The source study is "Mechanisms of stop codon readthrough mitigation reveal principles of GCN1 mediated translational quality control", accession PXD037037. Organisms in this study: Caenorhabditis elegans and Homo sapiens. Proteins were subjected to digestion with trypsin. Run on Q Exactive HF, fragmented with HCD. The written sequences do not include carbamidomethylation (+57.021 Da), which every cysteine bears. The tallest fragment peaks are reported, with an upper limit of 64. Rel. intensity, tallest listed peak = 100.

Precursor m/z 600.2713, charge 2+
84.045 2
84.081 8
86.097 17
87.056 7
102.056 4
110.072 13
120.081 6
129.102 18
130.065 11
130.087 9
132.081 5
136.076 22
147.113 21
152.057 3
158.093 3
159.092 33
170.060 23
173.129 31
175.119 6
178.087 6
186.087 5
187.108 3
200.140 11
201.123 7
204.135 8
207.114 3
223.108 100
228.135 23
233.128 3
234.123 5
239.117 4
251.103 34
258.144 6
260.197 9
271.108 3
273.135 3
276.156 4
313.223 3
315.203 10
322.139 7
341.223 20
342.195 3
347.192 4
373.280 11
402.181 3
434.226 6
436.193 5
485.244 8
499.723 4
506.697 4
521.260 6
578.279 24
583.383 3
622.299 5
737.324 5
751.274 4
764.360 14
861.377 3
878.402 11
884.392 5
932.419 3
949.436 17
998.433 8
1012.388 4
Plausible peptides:
#1 SYANWGSSAEK	firm
Modified residues: none
Chemical formula: C52H74N14O19
Theoretical neutral mass: 1198.5255 Da
Backbone bonds with an ion: 9 of 10
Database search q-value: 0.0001
Protein match: Transthyretin-like protein 3 (ttr-3, P34499)
Location: 116-126
Peak assignments:
84.045 imm(E-H2O)
84.081 imm(K-NH3)
87.056 imm(N)
102.056 imm(E)
129.102 y1-H2O
130.087 y1-NH3
136.076 imm(Y)
147.113 y1
158.093 int(AN-CO)
159.092 imm(W)
186.087 int(AN)
223.108 a2
251.103 b2
258.144 y2-H2O
276.156 y2
322.139 b3
347.192 y3
434.226 y4
521.260 y5
578.279 y6
764.360 y7
861.377 y8-NH3
878.402 y8
932.419 y9-NH3
949.436 y9